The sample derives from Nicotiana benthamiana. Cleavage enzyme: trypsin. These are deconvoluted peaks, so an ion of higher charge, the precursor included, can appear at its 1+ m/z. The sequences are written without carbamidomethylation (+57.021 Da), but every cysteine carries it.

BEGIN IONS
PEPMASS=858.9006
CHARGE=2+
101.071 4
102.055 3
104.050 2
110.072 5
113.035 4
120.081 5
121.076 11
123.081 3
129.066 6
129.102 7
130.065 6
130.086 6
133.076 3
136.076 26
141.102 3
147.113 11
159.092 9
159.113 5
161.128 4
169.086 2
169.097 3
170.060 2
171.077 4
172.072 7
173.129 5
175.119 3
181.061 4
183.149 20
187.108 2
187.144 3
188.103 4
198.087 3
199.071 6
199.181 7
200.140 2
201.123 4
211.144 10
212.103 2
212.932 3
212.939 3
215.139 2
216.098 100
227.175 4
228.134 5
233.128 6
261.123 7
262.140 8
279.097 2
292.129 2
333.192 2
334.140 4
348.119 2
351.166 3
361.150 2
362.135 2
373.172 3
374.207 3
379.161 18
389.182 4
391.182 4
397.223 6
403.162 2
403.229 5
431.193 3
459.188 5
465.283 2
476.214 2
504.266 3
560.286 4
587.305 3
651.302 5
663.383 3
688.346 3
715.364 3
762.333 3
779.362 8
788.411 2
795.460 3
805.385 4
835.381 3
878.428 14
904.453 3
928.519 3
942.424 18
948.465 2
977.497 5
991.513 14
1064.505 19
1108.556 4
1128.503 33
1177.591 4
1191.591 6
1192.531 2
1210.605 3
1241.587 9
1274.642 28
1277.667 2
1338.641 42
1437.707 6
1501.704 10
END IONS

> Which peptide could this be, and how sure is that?
  TNYPIWYQM(ox)IEDK, probability 0.99

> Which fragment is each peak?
{"immonium Q": 101.071, "immonium E": 102.055, "y1-H2O": 129.102, "y1-NH3": 130.086, "immonium Y": 136.076, "y1": 147.113, "immonium W": 159.092, "internal PI-CO": 183.149, "a2": 188.103, "b2-H2O": 198.087, "b2-NH3": 199.071, "internal PI": 211.144, "b2": 216.098, "internal YP-CO": 233.128, "internal YP": 261.123, "y2": 262.140, "internal YQ": 292.129, "a3": 351.166, "b3-H2O": 361.150, "b3-NH3": 362.135, "y3-H2O": 373.172, "internal YPI": 374.207, "b3": 379.161, "y3": 391.182, "internal PIW": 397.223, "b4-NH3": 459.188, "b4": 476.214, "y4": 504.266, "internal YPIW": 560.286, "y5-CH4SO": 587.305, "y5": 651.302, "internal PIWYQ": 688.346, "y6-CH4SO": 715.364, "y6-NH3": 762.333, "y6": 779.362, "internal PIWYQM(ox)": 835.381, "y7-CH4SO": 878.428, "y7": 942.424, "y8-CH4SO": 1064.505, "y8": 1128.503, "y9-CH4SO": 1177.591, "y9": 1241.587, "y10-CH4SO": 1274.642, "y10": 1338.641, "y11-CH4SO": 1437.707, "y11": 1501.704}